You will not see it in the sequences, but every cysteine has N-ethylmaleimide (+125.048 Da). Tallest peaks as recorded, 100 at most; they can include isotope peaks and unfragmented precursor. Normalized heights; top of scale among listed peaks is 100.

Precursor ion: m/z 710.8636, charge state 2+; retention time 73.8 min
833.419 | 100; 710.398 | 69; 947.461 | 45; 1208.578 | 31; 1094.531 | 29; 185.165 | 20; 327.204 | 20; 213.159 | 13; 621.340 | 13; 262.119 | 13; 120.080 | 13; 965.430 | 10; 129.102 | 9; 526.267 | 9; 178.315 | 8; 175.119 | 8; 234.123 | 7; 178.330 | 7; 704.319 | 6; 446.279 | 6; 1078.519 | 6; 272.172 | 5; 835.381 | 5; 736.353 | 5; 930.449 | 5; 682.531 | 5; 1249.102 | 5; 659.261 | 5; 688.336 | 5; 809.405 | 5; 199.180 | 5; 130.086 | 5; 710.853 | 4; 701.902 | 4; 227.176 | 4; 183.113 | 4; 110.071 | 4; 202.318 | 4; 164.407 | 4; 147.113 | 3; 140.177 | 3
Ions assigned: y1+ +R at 175.119, y5+ at 621.340, y6+ +D at 736.353, y7+ +P at 833.419, y8+ +N at 947.461, y9+ +F at 1094.531, y10+ +N at 1208.578, b2+ +VL at 213.159, b3+ +N at 327.204, y8-NH3+ at 930.449, a2+ at 185.165, int NF-CO at 234.123, int NF at 262.119, F immonium at 120.080
Top hit: VLNFNPDAFVER, very high
Calculated mass: 1419.7147 Da
Error: -1.4 ppm
Cleavages seen: 7 of 11
Termini: one end was not made by the enzyme
Stretches of unproven order: V1-L2, A8-E11

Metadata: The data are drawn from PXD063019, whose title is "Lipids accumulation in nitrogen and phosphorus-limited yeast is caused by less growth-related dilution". The study's record names Yarrowia lipolytica and Rhodotorula toruloides. Experimental condition: strain: IFO0880; material: cells; method: label-free data-dependent acquisition, Orbitrap Fusion Lumos. Digestion enzyme: trypsin. Fragmentation = HCD.